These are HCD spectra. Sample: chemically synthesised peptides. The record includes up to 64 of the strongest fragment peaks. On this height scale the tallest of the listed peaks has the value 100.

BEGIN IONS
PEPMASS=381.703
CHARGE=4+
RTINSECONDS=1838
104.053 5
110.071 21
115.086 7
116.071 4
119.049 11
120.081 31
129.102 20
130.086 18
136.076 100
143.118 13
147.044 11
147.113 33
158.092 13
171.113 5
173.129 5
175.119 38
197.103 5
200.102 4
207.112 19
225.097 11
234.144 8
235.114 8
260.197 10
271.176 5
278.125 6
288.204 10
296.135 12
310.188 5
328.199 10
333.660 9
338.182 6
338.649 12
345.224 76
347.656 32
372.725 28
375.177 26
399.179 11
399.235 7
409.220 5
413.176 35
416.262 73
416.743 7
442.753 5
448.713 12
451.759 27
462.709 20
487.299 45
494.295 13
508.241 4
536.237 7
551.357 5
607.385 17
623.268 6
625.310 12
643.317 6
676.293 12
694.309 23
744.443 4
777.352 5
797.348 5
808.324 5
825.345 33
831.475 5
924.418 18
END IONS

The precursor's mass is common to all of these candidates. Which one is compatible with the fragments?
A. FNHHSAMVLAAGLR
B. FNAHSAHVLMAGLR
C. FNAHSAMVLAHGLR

FNHHSAMVLAAGLR, labeled A. Matching the b and y ions to the spectrum gives 14 for A, 4 for B and 3 for C.

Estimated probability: 0.99
Peak assignments: 104.053 [Imm-M], 110.071 [Imm-H], 120.081 [Imm-F], 143.118 [internal-GL-CO], 158.092 [y1-NH3], 171.113 [internal-GL], 175.119 [y1], 197.103 [internal-HS-CO], 200.102 [internal-AAG], 225.097 [internal-HS], 271.176 [y2-NH3], 278.125 [internal-HSA-H2O], 288.204 [y2], 296.135 [internal-HSA], 328.199 [y3-NH3], 338.649 [b6-H2O^2+], 345.224 [y3], 347.656 [b6^2+], 399.179 [b3], 399.235 [y4-NH3], 413.176 [b7^2+], 416.262 [y4], 442.753 [y9-NH3^2+], 462.709 [b8^2+], 487.299 [y5], 508.241 [a4], 536.237 [b4], 623.268 [b5], 676.293 [b6-H2O], 694.309 [b6], 797.348 [a7], 808.324 [b7-NH3], 825.345 [b7], 924.418 [b8]